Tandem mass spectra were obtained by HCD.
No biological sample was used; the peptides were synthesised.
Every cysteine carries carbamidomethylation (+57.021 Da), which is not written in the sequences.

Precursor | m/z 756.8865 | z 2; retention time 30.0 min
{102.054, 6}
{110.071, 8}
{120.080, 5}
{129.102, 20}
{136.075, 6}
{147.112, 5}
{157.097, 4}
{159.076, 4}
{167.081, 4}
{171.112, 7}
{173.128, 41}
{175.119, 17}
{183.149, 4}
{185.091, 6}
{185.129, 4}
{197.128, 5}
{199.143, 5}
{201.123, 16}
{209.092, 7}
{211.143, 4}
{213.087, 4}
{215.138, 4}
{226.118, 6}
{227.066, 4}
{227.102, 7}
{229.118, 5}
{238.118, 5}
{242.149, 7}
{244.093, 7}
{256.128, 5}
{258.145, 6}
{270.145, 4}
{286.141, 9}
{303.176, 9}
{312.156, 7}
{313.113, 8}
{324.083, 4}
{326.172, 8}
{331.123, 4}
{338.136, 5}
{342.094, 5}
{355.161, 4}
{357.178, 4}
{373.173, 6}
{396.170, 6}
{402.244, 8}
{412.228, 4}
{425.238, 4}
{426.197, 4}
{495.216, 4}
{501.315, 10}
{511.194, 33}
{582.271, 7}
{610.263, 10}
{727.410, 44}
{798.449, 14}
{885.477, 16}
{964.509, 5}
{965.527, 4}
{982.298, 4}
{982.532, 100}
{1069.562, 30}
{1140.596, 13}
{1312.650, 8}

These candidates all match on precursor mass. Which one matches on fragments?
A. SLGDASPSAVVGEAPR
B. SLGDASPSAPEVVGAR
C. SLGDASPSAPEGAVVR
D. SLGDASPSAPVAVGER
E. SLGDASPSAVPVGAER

Option B: SLGDASPSAPEVVGAR.

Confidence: secure
Peaks accounted for:
175.119 y(1)+
303.176 y(3)+
402.244 y(4)+
501.315 y(5)+
727.410 y(7)+
798.449 y(8)+
885.477 y(9)+
982.532 y(10)+
1069.562 y(11)+
1140.596 y(12)+
1312.650 y(14)+
201.123 b(2)+
258.145 b(3)+
373.173 b(4)+
355.161 b(4)-H2O+
426.197 b(5)-H2O+
173.128 a(2)+
129.102 internal-VG-CO
157.097 internal-VG
159.076 internal-AS
167.081 internal-SP-H2O
171.112 internal-LG
185.091 internal-SP
199.143 internal-VV
209.092 internal-PE-H2O
227.102 internal-PE
229.118 internal-EV
238.118 internal-ASP-H2O
244.093 internal-GDA
256.128 internal-ASP
286.141 internal-LGD
326.172 internal-PEV
331.123 internal-GDAS
357.178 internal-LGDA
425.238 internal-PEVV
102.054 immonium E